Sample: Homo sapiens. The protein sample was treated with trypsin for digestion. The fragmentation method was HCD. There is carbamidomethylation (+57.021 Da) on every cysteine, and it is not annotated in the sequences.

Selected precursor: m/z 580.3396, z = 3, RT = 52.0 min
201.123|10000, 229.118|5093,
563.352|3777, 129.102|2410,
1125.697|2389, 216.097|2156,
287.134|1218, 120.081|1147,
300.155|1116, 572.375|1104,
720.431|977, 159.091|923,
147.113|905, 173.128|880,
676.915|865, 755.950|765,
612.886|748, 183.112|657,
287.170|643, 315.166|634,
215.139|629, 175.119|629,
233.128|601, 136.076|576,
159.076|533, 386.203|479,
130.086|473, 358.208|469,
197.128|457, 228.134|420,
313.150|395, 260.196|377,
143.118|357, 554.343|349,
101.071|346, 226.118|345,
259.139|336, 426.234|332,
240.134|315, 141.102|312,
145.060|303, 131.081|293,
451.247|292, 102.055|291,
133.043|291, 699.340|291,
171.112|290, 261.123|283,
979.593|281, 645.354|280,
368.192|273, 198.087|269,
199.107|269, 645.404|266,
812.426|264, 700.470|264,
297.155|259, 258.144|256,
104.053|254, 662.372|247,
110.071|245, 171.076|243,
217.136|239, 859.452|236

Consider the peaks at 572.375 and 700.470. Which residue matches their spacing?
The spacing comes out at 128.095. That corresponds to lysine (K), residue mass 128.095.

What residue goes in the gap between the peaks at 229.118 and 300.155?
Difference 71.037, in line with alanine (A) (residue mass 71.037).

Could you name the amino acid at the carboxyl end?
Lysine (K).

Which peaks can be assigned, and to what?
147.11 (y1 +K) | 260.20 (y2 +I) | 572.38 (y5 +PSK) | 700.47 (y6 +K) | 1125.70 (y10) | 563.35 (y10++) | 612.89 (y11++ +V) | 676.92 (y13++ +GA) | 720.43 (y14++ +S) | 755.95 (y15++ +A) | 229.12 (b2 +DL) | 300.16 (b3 +A) | 129.10 (y1-H2O) | 130.09 (y1-NH3) | 554.34 (y10-H2O++) | 201.12 (a2) | 131.08 (AS-CO internal) | 143.12 (AV-CO internal) | 145.06 (SG internal) | 159.08 (AS internal) | 171.11 (AV internal) | 197.13 (VP internal) | 198.09 (TN-H2O internal) | 199.11 (PT internal) | 216.10 (TN internal) | 228.13 (NL internal) | 287.13 (ASGA internal) | 313.15 (PTN internal) | 315.17 (SGAV internal) | 426.23 (PTNL internal)

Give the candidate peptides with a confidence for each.
DLASGAVPTNLKPSKIK
Confidence in the match: very high
Close rivals: none close

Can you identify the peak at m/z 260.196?
The peak at m/z 260.196 belongs to y2, i.e. the last 2 residues (IK), charge 1+.